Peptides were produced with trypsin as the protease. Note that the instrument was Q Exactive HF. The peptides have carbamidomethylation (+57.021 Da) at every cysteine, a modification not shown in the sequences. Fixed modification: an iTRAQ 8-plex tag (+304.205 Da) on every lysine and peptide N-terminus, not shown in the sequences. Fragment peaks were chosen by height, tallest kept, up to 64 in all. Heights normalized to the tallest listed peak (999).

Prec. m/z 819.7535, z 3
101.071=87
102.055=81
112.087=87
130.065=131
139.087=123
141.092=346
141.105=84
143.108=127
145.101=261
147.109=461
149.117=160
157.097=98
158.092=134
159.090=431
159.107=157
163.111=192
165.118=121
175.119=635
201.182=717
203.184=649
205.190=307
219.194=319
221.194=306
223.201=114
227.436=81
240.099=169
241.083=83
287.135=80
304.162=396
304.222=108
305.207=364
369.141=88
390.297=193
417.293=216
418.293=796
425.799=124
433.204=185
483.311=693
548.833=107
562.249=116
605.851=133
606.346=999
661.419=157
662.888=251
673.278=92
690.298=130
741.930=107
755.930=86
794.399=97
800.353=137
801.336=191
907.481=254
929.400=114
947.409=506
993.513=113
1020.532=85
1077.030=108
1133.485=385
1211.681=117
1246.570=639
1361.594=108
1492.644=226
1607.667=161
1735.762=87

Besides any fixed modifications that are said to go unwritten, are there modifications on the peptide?
No reportable modification.

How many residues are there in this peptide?
14 residues in total.

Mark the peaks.
y1 175.119, y2 304.162, y3 433.204, y4 562.249, y5 690.298, y7 947.409, y8 1133.485, y9 1246.570, y10 1361.594, y11 1492.644, y12 1607.667, b1 418.293, b2++ 425.799, b3++ 483.311, b4++ 548.833, b5 1211.681, b5++ 606.346, b6++ 662.888, b7++ 755.930, y1-NH3 158.092, y2-NH3 287.135, y5-NH3 673.278, y6-H2O 800.353, y6-NH3 801.336, y7-H2O 929.400, b2-NH3++ 417.293, a1 390.297, int(KDMD) 794.399, Q immonium 101.071, E immonium 102.055, R-NH3 immonium 112.087, W immonium 159.090

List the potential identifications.
IKDMDLWEQQEEER (0.99)

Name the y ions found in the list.
y1, y2, y3, y4, y5, y7, y8, y9, y10, y11 and y12.

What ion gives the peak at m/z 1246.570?
The peak at m/z 1246.570 is y9: the last 9 residues (LWEQQEEER), charge 1+.